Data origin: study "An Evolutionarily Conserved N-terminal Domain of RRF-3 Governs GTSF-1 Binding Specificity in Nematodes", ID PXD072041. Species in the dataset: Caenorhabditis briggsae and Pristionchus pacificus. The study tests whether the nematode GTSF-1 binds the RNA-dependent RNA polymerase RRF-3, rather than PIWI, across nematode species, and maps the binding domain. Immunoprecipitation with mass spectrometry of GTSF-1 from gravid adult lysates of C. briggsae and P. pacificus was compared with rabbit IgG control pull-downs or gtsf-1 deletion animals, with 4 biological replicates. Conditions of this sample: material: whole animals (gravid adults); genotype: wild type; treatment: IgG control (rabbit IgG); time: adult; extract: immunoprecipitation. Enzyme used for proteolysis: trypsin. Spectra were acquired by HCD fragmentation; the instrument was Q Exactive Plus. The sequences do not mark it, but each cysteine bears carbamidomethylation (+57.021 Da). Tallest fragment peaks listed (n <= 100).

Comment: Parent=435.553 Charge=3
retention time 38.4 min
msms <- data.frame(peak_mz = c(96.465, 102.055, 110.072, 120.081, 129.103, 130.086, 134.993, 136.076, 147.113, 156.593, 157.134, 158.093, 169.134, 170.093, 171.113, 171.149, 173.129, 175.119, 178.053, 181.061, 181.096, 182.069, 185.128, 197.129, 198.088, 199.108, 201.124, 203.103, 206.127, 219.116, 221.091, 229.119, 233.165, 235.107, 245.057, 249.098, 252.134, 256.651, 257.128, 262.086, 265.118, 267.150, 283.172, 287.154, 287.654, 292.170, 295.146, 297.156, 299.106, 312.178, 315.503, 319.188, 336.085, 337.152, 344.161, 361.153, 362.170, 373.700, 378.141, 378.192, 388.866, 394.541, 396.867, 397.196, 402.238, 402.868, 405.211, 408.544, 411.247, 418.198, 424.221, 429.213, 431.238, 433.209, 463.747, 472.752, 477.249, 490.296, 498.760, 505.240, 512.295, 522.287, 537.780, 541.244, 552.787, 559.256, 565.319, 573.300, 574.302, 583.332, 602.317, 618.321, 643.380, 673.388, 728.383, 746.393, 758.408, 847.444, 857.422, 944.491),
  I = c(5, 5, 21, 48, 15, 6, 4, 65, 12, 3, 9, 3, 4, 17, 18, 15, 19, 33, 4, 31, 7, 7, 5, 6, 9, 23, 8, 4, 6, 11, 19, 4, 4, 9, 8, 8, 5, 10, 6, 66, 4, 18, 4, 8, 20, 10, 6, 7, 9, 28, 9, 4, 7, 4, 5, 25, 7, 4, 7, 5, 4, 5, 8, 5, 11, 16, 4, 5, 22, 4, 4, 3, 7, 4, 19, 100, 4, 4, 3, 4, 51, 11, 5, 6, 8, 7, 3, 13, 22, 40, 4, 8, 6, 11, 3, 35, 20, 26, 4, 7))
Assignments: 175.119 (y1 +R), 312.178 (y2 +H), 156.593 (y2(2+)), 411.247 (y3 +V), 206.127 (y3(2+)), 512.295 (y4 +T), 256.651 (y4(2+)), 583.332 (y5 +A), 292.170 (y5(2+)), 746.393 (y6 +Y), 373.700 (y6(2+)), 847.444 (y7 +T), 424.221 (y7(2+)), 944.491 (y8 +P), 472.752 (y8(2+)), 315.503 (y8(3+)), 522.287 (y9(2+) +V), 262.086 (b2 +NM(ox)), 361.153 (b3 +V), 559.256 (b5 +PT), 158.093 (y1-NH3), 565.319 (y5-H2O), 728.383 (y6-H2O), 463.747 (y8-H2O(2+)), 198.088 (b2-CH4SO), 245.057 (b2-NH3), 297.156 (b3-CH4SO), 541.244 (b5-H2O), 169.134 (int(VP-CO)), 171.113 (int(PT-CO)), 173.129 (int(TV-CO)), 181.096 (int(PT-H2O)), 197.129 (int(VP)), 199.108 (int(PT)), 201.124 (int(TV)), 235.107 (int(YA)), 265.118 (int(TY)), 344.161 (int(PTY-H2O)), 362.170 (int(PTY)), 433.209 (int(PTYA)), 110.072 (H immonium), 136.076 (Y immonium)
Suggested sequence: NM(ox)VPTYATVHR
Probability correct: 99%
PTMs: oxidation on M2
Chemical formula: C56H89N17O17S
Calculated monoisotopic mass: 1303.6343 Da
Bonds covered: 9 of 10
Taxon: Pristionchus pacificus
Order not fixed by the main ion series: N1-M2